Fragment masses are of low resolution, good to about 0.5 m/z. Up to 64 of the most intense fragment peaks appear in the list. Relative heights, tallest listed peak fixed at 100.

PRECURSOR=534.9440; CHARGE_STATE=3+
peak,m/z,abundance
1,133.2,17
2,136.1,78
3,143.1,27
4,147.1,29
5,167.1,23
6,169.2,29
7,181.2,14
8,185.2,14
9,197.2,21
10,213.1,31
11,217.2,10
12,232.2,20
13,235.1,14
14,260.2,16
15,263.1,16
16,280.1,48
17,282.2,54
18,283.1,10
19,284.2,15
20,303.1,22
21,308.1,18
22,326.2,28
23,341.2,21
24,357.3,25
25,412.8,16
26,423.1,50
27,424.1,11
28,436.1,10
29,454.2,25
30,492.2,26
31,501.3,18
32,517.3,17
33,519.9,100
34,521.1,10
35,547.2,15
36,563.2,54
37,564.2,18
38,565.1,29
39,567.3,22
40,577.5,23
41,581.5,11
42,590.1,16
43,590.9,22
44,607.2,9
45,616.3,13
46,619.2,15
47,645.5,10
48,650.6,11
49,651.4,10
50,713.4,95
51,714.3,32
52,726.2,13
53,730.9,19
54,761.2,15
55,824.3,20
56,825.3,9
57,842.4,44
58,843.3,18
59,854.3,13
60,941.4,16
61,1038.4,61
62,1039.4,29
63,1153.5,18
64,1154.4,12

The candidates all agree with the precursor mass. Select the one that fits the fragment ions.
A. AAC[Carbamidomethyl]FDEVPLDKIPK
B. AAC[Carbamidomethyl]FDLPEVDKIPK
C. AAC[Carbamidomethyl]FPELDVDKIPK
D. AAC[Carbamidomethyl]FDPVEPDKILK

Final answer: D, AAC[Carbamidomethyl]FDPVEPDKILK. Match counts for b and y ions: 12 for A, 11 for B, 9 for C and 18 for D.

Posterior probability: 99%
Assigned peaks:
y(1) 147.1
y(2) 260.2
y(4) 501.3
y(5) 616.3
y(6) 713.4
y(6)²⁺ 357.3
y(7) 842.4
y(8) 941.4
y(9) 1038.4
y(9)²⁺ 519.9
y(10) 1153.5
y(10)²⁺ 577.5
y(12)²⁺ 730.9
b(2) 143.1
b(3) 303.1
b(5) 565.1
b(7) 761.2
b(5)-H2O 547.2
y(6)+i 714.3
y(7)+i 843.3
y(9)+i 1039.4
y(10)+i 1154.4